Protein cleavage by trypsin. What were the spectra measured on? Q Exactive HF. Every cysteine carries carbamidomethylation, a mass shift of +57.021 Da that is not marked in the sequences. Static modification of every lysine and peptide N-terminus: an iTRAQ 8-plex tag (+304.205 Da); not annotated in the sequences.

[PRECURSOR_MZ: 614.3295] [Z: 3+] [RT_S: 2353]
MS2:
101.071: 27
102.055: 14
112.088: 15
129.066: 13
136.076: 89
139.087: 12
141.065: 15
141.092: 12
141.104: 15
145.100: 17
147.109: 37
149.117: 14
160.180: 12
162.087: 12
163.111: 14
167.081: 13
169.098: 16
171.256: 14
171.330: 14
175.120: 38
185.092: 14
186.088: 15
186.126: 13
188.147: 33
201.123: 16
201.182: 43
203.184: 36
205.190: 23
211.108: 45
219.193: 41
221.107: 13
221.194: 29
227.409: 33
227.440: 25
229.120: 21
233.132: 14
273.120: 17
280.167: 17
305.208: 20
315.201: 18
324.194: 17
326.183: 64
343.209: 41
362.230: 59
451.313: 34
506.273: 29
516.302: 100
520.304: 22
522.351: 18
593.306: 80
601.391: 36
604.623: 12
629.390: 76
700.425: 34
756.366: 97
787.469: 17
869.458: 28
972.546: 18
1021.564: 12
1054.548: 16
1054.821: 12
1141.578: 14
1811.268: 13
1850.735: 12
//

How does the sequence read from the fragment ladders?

The precursor m/z of 614.3295 at charge 3+ translates to a neutral mass of 1839.967 Da.

From a start of water plus a proton (19.018), the y ions read from the C-terminal end:
y1 175.120: +156.102 = R
y3 343.209: +168.089 = possibly A + P (order not shown)
y4 506.273: +163.064 = Y
y5 593.306: +87.033 = S
y6 756.366: +163.060 = Y
y7 869.458: +113.092 = L/I
y9 1054.548: +185.090 = possibly A + N, or G + Q (order not shown)
y10 1141.578: +87.030 = S
Between the last y ion and the whole peptide (MH+): 699.40 = a gap, left open

b ions in order from the N-terminus, measured from a proton (1.007):
b1 362.230: +361.223 = G with the terminal +304.21
b3 516.302: +154.072 = possibly G + P (order not shown)
b4 629.390: +113.088 = L/I
b5 700.425: +71.035 = A
b6 787.469: +87.044 = S
b8 972.546: +185.077 = possibly A + N, or G + Q (order not shown)

Partial sequence: G[154.072 Da]LAS[185.077 Da]LYSY[168.089 Da]R. L = Leu or Ile.

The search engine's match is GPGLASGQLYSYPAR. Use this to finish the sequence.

154.072 = PG (calculated 154.074)
185.077 = GQ (calculated 185.080)
168.089 = PA (calculated 168.090)
The peptide's calculated mass is 1839.979 Da.

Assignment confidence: near certain, 99%
Peaks accounted for:
- 175.120: y1
- 343.209: y3
- 506.273: y4
- 593.306: y5
- 756.366: y6
- 869.458: y7
- 1054.548: y9
- 1141.578: y10
- 362.230: b1
- 516.302: b3
- 629.390: b4
- 700.425: b5
- 787.469: b6
- 972.546: b8
- 326.183: y3-NH3
- 141.104: PA-CO internal
- 169.098: PA internal
- 186.088: GQ internal
- 273.120: SGQ internal
- 101.071: imm. Q
- 112.088: imm. R-NH3
- 136.076: imm. Y